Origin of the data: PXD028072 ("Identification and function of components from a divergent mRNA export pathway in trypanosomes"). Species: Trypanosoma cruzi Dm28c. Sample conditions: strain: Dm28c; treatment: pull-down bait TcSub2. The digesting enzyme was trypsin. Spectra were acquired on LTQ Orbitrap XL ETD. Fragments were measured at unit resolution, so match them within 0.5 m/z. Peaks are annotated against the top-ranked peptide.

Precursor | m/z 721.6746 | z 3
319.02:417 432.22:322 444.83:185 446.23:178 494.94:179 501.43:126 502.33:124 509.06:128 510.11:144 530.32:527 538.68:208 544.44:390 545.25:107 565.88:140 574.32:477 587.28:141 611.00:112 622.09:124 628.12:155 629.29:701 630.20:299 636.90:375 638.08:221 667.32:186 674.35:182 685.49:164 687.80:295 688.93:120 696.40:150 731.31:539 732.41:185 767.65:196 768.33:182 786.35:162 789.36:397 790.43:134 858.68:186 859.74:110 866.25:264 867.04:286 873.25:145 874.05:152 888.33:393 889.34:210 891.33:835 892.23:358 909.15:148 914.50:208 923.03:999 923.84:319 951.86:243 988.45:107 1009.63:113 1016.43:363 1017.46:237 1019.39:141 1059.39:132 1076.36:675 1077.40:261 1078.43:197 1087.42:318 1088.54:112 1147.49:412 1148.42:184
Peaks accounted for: 319.02 is y3+ +GS(fo)K; 432.22 is y4+ +I; 674.35 is y6+ +NQ; 731.31 is y7+ +G; 891.33 is y8+ +C(cam); 446.23 is y8++; 1019.39 is y9+ +Q; 510.11 is y9++; 1076.36 is y10+ +G; 538.68 is y10++; 1147.49 is y11+ +A; 574.32 is y11++; 687.80 is y13++ +VQ; 768.33 is y14++ +C(cam); 874.05 is y16++ +IV; 629.29 is b5+; 789.36 is b6+ +C(cam); 888.33 is b7+ +V; 444.83 is b7++; 1087.42 is b9+ +QA; 544.44 is b9++; 636.90 is b11++ +GQ; 866.25 is b15++; 923.03 is b16++ +I; 951.86 is b17++ +G; 988.45 is a8+; 1016.43 is b8+ or y18++; 630.20 is b5+ isotope; 732.41 is y7+ isotope; 790.43 is b6+ isotope; 889.34 is b7+ isotope; 892.23 is y8+ isotope; 1077.40 is y10+ isotope; 1088.54 is b9+ isotope; 1148.42 is y11+ isotope
Proposed peptides:
1) MREIVC(cam)VQAGQC(cam)GNQIGS(fo)K [strong]
Mods: carbamidomethylation on C6, carbamidomethylation on C12 and formylation on S18
Elemental formula: C86H147N29O30S3
Monoisotopic mass: 2162.0031 Da
Mass error: -0.5 ppm
Bonds covered: 13 of 18
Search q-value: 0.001
Measured neutral mass: 2162.002 Da
Residues the ladder does not order: M1-E3, I4-V5, N14-Q15, S18-K19